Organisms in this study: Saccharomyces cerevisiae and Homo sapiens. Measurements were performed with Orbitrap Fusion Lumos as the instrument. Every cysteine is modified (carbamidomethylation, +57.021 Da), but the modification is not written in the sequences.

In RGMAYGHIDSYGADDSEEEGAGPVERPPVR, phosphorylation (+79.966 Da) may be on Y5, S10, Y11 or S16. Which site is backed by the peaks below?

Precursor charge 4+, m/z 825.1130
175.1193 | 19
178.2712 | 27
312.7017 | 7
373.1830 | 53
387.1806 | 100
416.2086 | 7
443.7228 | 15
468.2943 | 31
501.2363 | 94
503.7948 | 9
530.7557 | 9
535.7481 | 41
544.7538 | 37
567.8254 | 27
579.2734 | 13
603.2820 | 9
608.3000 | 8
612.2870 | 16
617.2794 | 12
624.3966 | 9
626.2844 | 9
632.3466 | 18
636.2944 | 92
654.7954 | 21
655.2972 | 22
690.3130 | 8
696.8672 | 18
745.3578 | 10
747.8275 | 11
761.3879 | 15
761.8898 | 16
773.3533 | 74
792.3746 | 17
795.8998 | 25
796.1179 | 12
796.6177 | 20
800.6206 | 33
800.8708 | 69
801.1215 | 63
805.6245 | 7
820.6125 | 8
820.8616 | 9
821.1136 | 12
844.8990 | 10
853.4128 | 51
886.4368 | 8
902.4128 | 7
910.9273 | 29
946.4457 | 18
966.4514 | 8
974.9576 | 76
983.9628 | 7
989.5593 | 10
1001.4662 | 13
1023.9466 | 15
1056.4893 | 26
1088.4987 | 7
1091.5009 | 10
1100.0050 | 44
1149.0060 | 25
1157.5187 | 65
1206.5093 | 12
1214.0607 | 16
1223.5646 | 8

S16 carries the modification: RGMAYGHIDSYGADDS[Phospho]EEEGAGPVERPPVR. The site that agrees with b12²⁺ at 654.7954, b14²⁺ at 747.8275 and y19²⁺ at 1023.9466 is S16 and not Y11. The modification must be on S16, not on S10, to fit b10²⁺ at 544.7538, b12²⁺ at 654.7954 and y19²⁺ at 1023.9466. There is a fit between b7²⁺ at 387.1806, b9²⁺ at 501.2363 and b6 at 636.2944 and S16, and none between b7²⁺ at 387.1806, b9²⁺ at 501.2363 and b6 at 636.2944 and Y5.

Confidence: very strong
Fragment assignments: 387.1806 [b7²⁺]; 501.2363 [b9²⁺]; 636.2944 [b6]; 974.9576 [y19-H3PO4²⁺]; 773.3533 [b7]; 800.8708 [precursor-H3PO4⁴⁺ 13C]; 1157.5187 [y22-H3PO4²⁺]; 801.1215 [precursor-H3PO4⁴⁺ 13C2]; 853.4128 [y16-H3PO4²⁺]; 1100.0050 [y21-H3PO4²⁺]; 535.7481 [b10-H2O²⁺]; 544.7538 [b10²⁺]; 800.6206 [precursor-H3PO4⁴⁺]; 468.2943 [y4]; 910.9273 [y17-H3PO4²⁺]; 567.8254 [y11²⁺]; 1056.4893 [y20-H3PO4²⁺]; 795.8998 [y15-H3PO4²⁺]; 655.2972 [b12²⁺ 13C]; 654.7954 [b12²⁺]; 175.1193 [y1]; 696.8672 [y13²⁺]; 946.4457 [y18-H3PO4²⁺]; 632.3466 [y12²⁺]; 1214.0607 [y23-H3PO4²⁺]; 761.8898 [y14²⁺ 13C]; 443.7228 [b8²⁺]; 1023.9466 [y19²⁺]; 761.3879 [y14²⁺]; 1001.4662 [b9]; 579.2734 [b5]; 617.2794 [b11-H2O²⁺]; 1206.5093 [y22²⁺]; 821.1136 [precursor-NH3⁴⁺ 13C]; 747.8275 [b14²⁺]; 989.5593 [y9-NH3]; 745.3578 [a7]; 503.7948 [y9²⁺]; 626.2844 [b11²⁺]; 624.3966 [y5]; 820.8616 [precursor-NH3⁴⁺]; 608.3000 [a6]; 820.6125 [precursor-H2O⁴⁺]; 690.3130 [b13²⁺]; 886.4368 [b8]; 416.2086 [b4]; 312.7017 [y5²⁺]; 1088.4987 [b10]